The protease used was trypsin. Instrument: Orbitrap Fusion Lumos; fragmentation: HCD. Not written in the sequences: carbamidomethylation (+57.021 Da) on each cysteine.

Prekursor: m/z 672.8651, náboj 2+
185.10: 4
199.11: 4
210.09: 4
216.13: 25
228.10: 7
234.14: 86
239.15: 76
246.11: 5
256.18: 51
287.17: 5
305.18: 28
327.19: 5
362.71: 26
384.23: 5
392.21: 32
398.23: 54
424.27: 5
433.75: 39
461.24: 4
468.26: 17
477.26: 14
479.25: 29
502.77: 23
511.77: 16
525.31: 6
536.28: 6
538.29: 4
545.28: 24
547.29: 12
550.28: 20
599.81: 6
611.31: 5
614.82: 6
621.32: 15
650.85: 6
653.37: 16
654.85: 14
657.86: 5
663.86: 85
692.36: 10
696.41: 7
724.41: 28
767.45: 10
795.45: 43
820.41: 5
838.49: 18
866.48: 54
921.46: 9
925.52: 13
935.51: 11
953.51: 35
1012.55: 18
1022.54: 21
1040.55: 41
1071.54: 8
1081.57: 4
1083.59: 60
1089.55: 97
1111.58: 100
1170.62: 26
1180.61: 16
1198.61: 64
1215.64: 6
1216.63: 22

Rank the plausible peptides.
VRPATQAAASSASK
Reliability: confident, 99%
Lower-ranked matches: none in contention

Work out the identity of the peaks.
234.14: y2, 305.18: y3, 392.21: y4, 479.25: y5, 550.28: y6, 621.32: y7, 692.36: y8, 820.41: y9, 921.46: y10, 461.24: y10(2+), 1089.55: y12, 545.28: y12(2+), 256.18: b2, 424.27: b4, 525.31: b5, 653.37: b6, 724.41: b7, 362.71: b7(2+), 795.45: b8, 398.23: b8(2+), 866.48: b9, 433.75: b9(2+), 953.51: b10, 477.26: b10(2+), 1040.55: b11, 1111.58: b12, 1198.61: b13, 599.81: b13(2+), 216.13: y2-H2O, 287.17: y3-H2O, 1071.54: y12-H2O, 536.28: y12-H2O(2+), 614.82: y13-NH3(2+), 239.15: b2-NH3, 935.51: b10-H2O, 468.26: b10-H2O(2+), 1022.54: b11-H2O, 511.77: b11-H2O(2+), 547.29: b12-H2O(2+), 1180.61: b13-H2O, 696.41: a7, 767.45: a8, 838.49: a9, 925.52: a10, 1012.55: a11, 1083.59: a12, 1170.62: a13, 663.86: precursor-H2O(2+), 228.10: int(ASS-H2O), 246.11: int(ASS)

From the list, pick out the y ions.
y2, y3, y4, y5, y6, y7, y8, y9, y10 and y12.

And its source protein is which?
NADH-ubiquinone oxidoreductase-like protein (CTHT_0029890, G0S8H4, Chaetomium thermophilum), residues 11 to 24.

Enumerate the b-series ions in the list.
b2, b4, b5, b6, b7, b8, b9, b10, b11, b12 and b13.